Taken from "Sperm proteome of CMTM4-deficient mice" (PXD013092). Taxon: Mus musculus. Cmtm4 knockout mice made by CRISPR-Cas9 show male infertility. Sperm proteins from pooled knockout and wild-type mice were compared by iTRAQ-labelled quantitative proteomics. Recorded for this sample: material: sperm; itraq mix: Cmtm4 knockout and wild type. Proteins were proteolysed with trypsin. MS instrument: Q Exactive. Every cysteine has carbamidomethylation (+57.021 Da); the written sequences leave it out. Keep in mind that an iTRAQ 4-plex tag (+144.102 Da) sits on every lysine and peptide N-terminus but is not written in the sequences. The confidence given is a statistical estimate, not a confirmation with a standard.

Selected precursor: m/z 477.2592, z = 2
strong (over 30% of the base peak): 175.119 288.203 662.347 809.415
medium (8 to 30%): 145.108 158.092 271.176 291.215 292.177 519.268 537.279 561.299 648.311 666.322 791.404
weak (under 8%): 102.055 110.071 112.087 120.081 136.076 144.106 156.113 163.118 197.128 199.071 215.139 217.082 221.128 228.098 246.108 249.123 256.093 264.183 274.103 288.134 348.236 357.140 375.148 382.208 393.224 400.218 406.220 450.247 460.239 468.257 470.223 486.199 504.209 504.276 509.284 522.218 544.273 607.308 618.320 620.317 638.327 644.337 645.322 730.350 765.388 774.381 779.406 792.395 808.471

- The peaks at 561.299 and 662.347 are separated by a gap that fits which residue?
  The residue matching the gap of 101.048 is threonine (T), residue mass 101.048.

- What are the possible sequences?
  FTGSEIR
Confidence: very likely, 90%

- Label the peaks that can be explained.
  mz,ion
102.055,E immonium
112.087,R-NH3 immonium
120.081,F immonium
145.108,tag ion
158.092,y1-NH3+
175.119,y1+
199.071,int. SE-H2O
217.082,int. SE
228.098,int. TGS-H2O
246.108,int. TGS
256.093,int. GSE-H2O
264.183,a1+
271.176,y2-NH3+
274.103,int. GSE
288.203,y2+
292.177,b1+
375.148,int. TGSE
393.224,b2+
400.218,y3-NH3+
450.247,b3+
468.257,prec-H2O++
504.276,y4+
509.284,a4+
519.268,b4-H2O+
537.279,b4+
544.273,y5-NH3+
561.299,y5+
638.327,a5+
644.337,y6-H2O+
645.322,y6-NH3+
648.311,b5-H2O+
662.347,y6+
666.322,b5+
779.406,b6+

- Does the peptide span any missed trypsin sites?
  No, none.

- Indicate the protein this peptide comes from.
  Mitochondrial-processing peptidase subunit beta (Pmpcb, Q9CXT8), residues 279 to 285; it is shared, with other genes numbering 1.

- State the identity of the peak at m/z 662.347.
  Ion y6+ is the peak at m/z 662.347: the last 6 residues (TGSEIR), charge 1+.

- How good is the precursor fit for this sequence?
  The theoretical value, m/z 477.2623, yields a relative error of -6.4 ppm.